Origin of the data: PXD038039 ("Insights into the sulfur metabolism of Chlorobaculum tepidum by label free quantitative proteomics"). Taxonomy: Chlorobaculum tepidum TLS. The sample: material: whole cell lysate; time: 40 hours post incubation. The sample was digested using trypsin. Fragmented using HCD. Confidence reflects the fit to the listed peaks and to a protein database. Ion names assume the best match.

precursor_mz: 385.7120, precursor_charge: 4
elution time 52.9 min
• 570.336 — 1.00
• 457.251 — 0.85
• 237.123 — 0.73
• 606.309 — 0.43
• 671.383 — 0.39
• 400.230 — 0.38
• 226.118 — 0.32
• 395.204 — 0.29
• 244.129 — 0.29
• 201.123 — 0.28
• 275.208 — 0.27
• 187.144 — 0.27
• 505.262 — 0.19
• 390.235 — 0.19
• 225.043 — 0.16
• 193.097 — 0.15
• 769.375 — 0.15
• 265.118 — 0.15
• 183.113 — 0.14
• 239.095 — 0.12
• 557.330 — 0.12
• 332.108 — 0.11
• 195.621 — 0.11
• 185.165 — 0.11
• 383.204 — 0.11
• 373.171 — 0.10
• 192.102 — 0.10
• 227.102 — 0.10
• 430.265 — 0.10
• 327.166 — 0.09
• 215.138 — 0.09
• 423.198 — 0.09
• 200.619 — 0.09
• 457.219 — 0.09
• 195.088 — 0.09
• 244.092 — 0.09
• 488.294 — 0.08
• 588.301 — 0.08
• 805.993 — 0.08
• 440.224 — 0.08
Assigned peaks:
| m/z | ion |
|---|---|
| 606.309 | y5 |
| 244.129 | y4-H2O++ |
| 275.208 | y2 |
| 505.262 | y4 |
| 390.235 | y3 |
| 769.375 | y6 |
| 557.330 | b5 |
| 332.108 | TDD internal |
| 195.621 | y3++ |
| 185.165 | a2 |
| 588.301 | y5-H2O |
Possible sequences: {"IVKDTITYTDDKK": 0.99}
Modifications: none
Elemental formula: C68H114N16O24
Intensity explained: 24%
Backbone bonds with an ion: 6 of 12
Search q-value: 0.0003
From protein: Outer membrane protein assembly factor BamA (CT0266, Q8KFQ6)
Residues: 278-290
Stretches of unproven order: I1-T5, I6-T7